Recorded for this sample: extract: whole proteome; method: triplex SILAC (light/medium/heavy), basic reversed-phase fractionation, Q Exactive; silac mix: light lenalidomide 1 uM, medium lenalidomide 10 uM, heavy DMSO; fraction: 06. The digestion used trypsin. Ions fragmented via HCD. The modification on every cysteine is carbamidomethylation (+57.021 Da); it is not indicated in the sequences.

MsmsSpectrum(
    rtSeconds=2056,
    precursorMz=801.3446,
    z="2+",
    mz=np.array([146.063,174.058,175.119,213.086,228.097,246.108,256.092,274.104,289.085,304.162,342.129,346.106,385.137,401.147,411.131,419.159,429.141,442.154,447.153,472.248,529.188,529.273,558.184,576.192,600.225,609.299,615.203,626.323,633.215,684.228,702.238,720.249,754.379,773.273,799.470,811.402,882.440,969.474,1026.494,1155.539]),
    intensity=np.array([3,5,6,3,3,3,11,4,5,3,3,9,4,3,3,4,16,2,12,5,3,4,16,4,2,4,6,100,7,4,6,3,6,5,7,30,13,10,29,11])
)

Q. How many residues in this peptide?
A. Its length is 16 residues.

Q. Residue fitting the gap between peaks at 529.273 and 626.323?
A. The peaks are 97.050 apart, matching proline (P) with residue mass 97.053.

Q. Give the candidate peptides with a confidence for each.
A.
1) (+42.01)-MDGTEGSAGQPGPAER: near certain, 99%

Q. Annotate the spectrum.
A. 175.12 [y1], 304.16 [y2], 472.25 [y4], 529.27 [y5], 626.32 [y6], 754.38 [y7], 811.40 [y8], 882.44 [y9], 969.47 [y10], 1026.49 [y11], 1155.54 [y12], 174.06 [b1], 289.09 [b2], 346.11 [b3], 447.15 [b4], 576.19 [b5], 633.22 [b6], 720.25 [b7], 609.30 [y6-NH3], 429.14 [b4-H2O], 558.18 [b5-H2O], 615.20 [b6-H2O], 702.24 [b7-H2O], 773.27 [b8-H2O], 146.06 [a1], 419.16 [a4], 256.09 [int DGT-H2O], 274.10 [int DGT]

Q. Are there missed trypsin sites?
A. The peptide contains none.

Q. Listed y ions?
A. y1, y2, y4, y5, y6, y7, y8, y9, y10, y11 and y12.